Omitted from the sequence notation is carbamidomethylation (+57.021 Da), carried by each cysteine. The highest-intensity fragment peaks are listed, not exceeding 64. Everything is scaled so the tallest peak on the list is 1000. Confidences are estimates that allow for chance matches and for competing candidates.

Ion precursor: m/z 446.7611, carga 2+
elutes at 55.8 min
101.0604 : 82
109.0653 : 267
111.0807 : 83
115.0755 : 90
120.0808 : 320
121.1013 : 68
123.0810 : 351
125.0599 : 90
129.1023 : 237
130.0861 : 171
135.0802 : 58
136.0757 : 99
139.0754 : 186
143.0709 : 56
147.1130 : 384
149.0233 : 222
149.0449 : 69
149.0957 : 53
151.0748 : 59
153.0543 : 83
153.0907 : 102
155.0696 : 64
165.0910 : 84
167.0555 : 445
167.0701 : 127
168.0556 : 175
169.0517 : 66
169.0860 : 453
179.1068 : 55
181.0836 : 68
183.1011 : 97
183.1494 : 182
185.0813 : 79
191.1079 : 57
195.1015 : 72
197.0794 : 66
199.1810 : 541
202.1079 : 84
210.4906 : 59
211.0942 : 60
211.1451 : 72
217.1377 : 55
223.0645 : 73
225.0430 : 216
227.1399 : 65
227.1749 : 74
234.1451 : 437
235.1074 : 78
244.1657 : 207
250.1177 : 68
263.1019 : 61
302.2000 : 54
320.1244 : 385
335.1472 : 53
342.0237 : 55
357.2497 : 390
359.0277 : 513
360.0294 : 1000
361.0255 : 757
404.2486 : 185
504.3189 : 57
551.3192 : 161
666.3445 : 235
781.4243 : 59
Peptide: IIDFGLSK
Reliability: 95%
Modified residues: none; Monoisotopic mass: 891.5066 Da; Precursor error: +1.2 ppm; Share of listed intensity explained: 28%; Protein: Protein kinase domain-containing protein (PTTT1_LOCUS46181, A0A8J9TCI0); Precursor neutral mass: 891.508 Da
Ion assignments: 120.0808: F immonium | 129.1023: y1-H2O+ | 130.0861: y1-NH3+ | 147.1130: y1+ | 199.1810: a2+ | 227.1749: b2+ | 234.1451: y2+ | 320.1244: DFG internal | 404.2486: y4+ | 551.3192: y5+ | 666.3445: y6+

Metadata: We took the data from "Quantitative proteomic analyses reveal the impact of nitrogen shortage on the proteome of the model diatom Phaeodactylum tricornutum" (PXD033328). Material from Phaeodactylum tricornutum was analysed. Protein cleavage by trypsin. MS2 spectra: HCD, acquired on Q Exactive HF.